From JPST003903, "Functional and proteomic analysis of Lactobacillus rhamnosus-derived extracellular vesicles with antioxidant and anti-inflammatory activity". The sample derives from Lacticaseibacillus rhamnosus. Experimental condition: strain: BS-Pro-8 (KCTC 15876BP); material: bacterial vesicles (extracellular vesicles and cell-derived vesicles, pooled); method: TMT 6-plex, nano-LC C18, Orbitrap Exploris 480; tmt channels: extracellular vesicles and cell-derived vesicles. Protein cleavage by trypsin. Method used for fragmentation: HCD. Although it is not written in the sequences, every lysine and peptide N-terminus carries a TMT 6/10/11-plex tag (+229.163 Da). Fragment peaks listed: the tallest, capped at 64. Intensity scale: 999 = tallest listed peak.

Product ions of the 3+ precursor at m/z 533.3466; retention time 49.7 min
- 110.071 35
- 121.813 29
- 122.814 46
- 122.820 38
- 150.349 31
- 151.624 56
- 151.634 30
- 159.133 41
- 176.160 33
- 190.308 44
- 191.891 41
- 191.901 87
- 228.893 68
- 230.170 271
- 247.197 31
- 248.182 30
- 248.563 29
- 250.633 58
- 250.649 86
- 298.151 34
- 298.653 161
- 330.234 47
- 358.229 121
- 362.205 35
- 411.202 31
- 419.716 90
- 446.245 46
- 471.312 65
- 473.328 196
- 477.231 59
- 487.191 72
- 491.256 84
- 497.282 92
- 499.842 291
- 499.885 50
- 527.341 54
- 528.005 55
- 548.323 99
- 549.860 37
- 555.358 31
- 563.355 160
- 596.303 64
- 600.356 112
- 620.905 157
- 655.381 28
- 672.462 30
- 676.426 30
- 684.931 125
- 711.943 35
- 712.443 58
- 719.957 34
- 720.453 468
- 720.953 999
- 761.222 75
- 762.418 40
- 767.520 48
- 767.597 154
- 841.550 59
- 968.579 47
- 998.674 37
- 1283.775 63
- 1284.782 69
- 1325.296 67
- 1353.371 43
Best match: QIEPAKPK (prob. 0.95)
Mods: only the fixed ones
Formula: C65[13C]12H131N14[15N]3O18
Error: +0.5 ppm
Explained intensity: 26%
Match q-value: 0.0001
Order not shown by the fragments: P4-K6, P7-K8
Explained peaks:
499.84 y5²⁺
230.17 cleaved tag
473.33 y2
563.36 b6²⁺
620.91 y7²⁺
358.23 b1
600.36 b3
471.31 b2
527.34 p-H2O³⁺
330.23 a1
998.67 y5
555.36 y6-H2O²⁺